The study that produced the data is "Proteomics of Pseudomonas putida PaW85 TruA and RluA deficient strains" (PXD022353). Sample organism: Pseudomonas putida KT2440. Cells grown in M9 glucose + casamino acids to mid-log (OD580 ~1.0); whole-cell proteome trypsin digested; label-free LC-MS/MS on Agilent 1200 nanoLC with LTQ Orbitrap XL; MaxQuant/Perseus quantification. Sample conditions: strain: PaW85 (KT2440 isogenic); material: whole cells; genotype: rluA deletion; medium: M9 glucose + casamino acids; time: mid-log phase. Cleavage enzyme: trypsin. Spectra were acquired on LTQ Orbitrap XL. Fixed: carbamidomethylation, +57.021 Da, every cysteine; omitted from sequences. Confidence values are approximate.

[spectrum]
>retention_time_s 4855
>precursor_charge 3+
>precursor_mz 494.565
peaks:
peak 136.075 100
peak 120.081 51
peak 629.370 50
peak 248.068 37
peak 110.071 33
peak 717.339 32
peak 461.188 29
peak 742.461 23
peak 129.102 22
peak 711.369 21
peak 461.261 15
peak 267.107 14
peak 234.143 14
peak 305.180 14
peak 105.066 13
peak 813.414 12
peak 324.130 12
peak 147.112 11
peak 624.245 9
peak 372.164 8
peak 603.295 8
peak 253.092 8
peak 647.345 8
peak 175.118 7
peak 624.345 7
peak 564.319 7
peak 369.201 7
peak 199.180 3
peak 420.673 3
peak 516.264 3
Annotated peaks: y1 at 147.112, y2 at 234.143, y3 at 305.180, y6 at 624.345, y7 at 711.369, b2 at 253.092, b3 at 324.130, b4 at 461.188, b5 at 624.245, y1-H2O at 129.102, b7-H2O^2 at 420.673, internal AHY at 372.164, immonium H at 110.071, immonium F at 120.081, immonium Y at 136.075
Shortlist: {"DHAHYFSYGVASK": "99%"}
PTMs: none; Elemental formula: C68H92N18O20; Explained intensity: 59%; Bonds covered: 9 of 12; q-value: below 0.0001; Species: Pseudomonas putida; Observed mass: 1480.673 Da; Residues whose order the peaks leave open: D1-H2, Y8-V10